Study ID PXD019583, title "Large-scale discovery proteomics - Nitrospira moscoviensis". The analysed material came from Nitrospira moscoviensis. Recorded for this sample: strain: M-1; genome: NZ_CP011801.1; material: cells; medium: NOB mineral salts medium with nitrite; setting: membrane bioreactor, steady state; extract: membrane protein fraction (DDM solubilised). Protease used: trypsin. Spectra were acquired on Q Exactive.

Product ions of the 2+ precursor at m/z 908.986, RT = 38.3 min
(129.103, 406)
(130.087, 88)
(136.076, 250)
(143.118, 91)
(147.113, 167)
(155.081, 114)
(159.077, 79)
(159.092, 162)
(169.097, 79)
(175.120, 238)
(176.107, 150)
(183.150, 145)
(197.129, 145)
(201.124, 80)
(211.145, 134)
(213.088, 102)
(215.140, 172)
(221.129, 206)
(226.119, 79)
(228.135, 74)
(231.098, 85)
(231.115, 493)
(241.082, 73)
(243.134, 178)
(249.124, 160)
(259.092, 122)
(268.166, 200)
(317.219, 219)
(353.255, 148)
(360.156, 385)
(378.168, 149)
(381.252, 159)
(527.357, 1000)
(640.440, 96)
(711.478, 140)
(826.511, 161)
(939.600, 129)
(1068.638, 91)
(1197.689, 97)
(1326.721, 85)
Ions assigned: y1-H2O 129.103 | y1-NH3 130.087 | y1 147.113 | int LP-CO 183.150 | int LP 211.145 | int TE-H2O 213.088 | int EL-CO 215.140 | a2 221.129 | int TE 231.098 | b2-H2O 231.115 | int EE-H2O 241.082 | int EL 243.134 | b2 249.124 | int EE 259.092 | int PLG 268.166 | y3 317.219 | b3-H2O 360.156 | b3 378.168 | int LPLG 381.252 | y5 527.357 | y6 640.440 | y7 711.478 | y8 826.511 | y9 939.600 | y10 1068.638 | y11 1197.689 | y12 1326.721
Peptide: FTELEEEIDALPLGIK
Confidence: high
Calculated mass: 1815.9506 Da
Cleavages seen: 12 of 15
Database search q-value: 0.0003
Protein match: Putative ABC-type transport system, ATPase and permease component (NITMOv2_4294, A0A0K2GIB1)
Precursor neutral mass: 1815.957 Da